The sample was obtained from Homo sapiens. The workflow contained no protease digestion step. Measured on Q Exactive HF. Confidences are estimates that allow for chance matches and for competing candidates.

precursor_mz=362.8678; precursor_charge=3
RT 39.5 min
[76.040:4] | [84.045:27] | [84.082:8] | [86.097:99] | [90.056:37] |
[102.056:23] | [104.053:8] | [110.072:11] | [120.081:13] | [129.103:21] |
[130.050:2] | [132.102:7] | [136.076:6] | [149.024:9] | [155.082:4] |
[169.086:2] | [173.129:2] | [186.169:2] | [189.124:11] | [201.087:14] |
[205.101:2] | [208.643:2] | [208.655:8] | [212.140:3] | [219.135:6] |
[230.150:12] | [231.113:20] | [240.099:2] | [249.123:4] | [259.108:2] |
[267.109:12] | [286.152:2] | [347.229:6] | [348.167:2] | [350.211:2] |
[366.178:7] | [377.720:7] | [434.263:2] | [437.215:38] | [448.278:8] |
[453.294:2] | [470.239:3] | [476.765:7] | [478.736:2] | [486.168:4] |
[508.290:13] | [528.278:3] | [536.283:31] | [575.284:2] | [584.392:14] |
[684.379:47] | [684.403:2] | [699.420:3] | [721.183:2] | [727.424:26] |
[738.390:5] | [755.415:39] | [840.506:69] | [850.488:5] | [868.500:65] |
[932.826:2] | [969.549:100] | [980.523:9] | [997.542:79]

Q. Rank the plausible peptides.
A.
1) RELERALEA (95%)

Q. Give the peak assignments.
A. [(969.549, "a8"), (86.097, "Imm-L/I"), (997.542, "b8"), (840.506, "a7"), (868.500, "b7"), (684.379, "b5"), (755.415, "b6"), (90.056, "y1"), (84.045, "Imm-E-H2O"), (727.424, "a6"), (102.056, "Imm-E"), (201.087, "y2-H2O"), (980.523, "b8-NH3"), (850.488, "b7-H2O"), (738.390, "b6-NH3"), (528.278, "b4"), (286.152, "b2")]